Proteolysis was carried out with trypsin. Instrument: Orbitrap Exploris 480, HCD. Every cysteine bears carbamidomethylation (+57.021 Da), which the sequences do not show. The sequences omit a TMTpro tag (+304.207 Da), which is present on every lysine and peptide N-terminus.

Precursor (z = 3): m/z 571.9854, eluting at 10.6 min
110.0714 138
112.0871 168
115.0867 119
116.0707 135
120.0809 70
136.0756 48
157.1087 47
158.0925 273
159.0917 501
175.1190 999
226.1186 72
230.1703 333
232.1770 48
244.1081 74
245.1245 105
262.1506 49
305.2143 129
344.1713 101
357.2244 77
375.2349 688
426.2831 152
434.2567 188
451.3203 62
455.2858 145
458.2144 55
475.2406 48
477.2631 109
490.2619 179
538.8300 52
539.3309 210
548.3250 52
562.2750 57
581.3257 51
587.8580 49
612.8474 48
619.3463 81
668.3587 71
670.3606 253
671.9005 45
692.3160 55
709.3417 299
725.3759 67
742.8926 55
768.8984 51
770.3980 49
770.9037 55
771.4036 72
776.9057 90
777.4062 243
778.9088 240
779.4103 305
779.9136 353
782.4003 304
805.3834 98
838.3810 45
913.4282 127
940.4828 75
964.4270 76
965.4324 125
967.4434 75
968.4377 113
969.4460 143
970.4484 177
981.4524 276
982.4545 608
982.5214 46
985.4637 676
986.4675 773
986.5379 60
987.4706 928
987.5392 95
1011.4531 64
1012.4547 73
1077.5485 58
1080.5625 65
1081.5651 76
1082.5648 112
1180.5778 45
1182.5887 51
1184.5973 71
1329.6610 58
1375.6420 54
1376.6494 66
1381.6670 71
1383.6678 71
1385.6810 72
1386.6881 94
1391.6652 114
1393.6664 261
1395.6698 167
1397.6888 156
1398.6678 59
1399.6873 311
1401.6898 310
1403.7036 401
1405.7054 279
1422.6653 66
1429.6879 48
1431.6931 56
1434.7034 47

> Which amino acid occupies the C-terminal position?
The residue is arginine (R).

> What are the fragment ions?
y1 175.1190
y2 262.1506
y3 375.2349
y4 490.2619
y6 805.3834
y7^2+ 619.3463
b2 477.2631
b3^2+ 455.2858
b4^2+ 548.3250
b5^2+ 612.8474
b6^2+ 670.3606
y1-H2O 157.1087
y1-NH3 158.0925
y2-NH3 245.1245
y3-H2O 357.2244
immonium R-NH3 112.0871
immonium W 159.0917
tag ion 305.2143

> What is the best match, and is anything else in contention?
GDKWEDLSR - 0.99

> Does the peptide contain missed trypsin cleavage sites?
1 skipped, after K3.